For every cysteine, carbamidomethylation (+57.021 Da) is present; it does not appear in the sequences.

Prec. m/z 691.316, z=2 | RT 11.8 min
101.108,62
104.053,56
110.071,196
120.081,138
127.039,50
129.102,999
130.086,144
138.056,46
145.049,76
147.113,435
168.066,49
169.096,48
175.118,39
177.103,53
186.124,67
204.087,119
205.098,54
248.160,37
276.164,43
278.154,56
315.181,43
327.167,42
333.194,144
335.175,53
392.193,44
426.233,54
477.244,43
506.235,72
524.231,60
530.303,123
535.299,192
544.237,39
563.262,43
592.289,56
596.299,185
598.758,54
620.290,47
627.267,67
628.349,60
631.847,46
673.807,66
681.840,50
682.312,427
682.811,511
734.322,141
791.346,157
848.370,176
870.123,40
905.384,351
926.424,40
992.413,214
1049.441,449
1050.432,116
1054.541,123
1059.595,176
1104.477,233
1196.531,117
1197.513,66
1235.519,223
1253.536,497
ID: KGFGSGGGGGGGGGGGMK, 99%
Chemical formula: C55H88N20O20S; Backbone bonds with an ion: 15 of 17; Measured neutral mass: 1380.617 Da
Fragment assignments: a1 = 101.108 | imm. M = 104.053 | imm. F = 120.081 | y1-H2O = 129.102 | y1-NH3 = 130.086 | y1 = 147.113 | b2-NH3 = 169.096 | int GF-CO = 177.103 | b2 = 186.124 | int GF = 205.098 | y2 = 278.154 | b3-H2O = 315.181 | b3 = 333.194 | y3 = 335.175 | y4 = 392.193 | b5 = 477.244 | y6 = 506.235 | b15^2+ = 524.231 | b16-NH3^2+ = 544.237 | y7 = 563.262 | y16^2+ = 598.758 | y8 = 620.290 | y17^2+ = 627.267 | p-H2O^2+ = 682.312 | p-NH3^2+ = 682.811 | y10 = 734.322 | y11 = 791.346 | y12 = 848.370 | y13 = 905.384 | y14 = 992.413 | y15 = 1049.441 | b16 = 1104.477 | y16 = 1196.531 | b17 = 1235.519 | y17 = 1253.536

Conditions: Species of origin: Nasonia vitripennis. Protease: trypsin. MS used: Q Exactive HF.